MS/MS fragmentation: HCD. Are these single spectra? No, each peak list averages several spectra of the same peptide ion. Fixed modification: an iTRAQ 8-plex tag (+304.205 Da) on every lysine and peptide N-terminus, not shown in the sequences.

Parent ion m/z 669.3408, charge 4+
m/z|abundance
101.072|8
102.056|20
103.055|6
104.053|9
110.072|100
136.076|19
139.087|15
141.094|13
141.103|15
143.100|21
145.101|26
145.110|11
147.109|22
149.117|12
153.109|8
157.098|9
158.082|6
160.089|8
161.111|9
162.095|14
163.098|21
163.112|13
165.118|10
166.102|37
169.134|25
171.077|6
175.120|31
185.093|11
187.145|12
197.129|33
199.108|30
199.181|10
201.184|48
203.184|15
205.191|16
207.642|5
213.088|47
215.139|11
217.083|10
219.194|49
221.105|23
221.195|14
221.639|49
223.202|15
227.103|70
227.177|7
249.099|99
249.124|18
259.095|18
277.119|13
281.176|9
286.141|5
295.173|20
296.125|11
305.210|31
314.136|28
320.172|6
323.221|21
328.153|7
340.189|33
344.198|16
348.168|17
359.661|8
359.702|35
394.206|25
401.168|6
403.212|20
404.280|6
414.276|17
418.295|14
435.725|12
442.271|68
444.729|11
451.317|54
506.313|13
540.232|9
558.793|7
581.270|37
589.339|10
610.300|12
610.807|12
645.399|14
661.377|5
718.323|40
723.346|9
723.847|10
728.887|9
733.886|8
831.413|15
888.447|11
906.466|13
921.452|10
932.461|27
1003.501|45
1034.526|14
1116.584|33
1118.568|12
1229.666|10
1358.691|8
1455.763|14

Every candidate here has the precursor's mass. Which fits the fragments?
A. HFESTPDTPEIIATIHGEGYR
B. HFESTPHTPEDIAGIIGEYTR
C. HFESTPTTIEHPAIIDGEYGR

It is A, HFESTPDTPEIIATIHGEGYR. Count the b and y ions that match: 21 for A, 10 for B and 10 for C.

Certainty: secure
Peak assignments: immonium E at 102.056, immonium H at 110.072, immonium Y at 136.076, y1 at 175.120, b1^2 at 221.639, int. STP at 286.141, b2^2 at 295.173, int. TPD-18 at 296.125, cleaved tag at 305.210, int. TPD at 314.136, y2-18 at 320.172, int. TPE at 328.153, int. PEI at 340.189, y6^2 at 359.661, b3^2 at 359.702, b4-18^2 at 394.206, int. STPD at 401.168, b4^2 at 403.212, a1 at 414.276, b1 at 442.271, b5-18^2 at 444.729, int. PDTPE at 540.232, y10^2 at 558.793, y5 at 581.270, b2 at 589.339, b8^2 at 610.300, b8^2+i at 610.807, y6 at 718.323, b10^2 at 723.346, b10^2+i at 723.847, y7 at 831.413, b5-18 at 888.447, b5 at 906.466, y8 at 932.461, b6 at 1003.501, y10 at 1116.584, y11 at 1229.666, y12 at 1358.691, y13 at 1455.763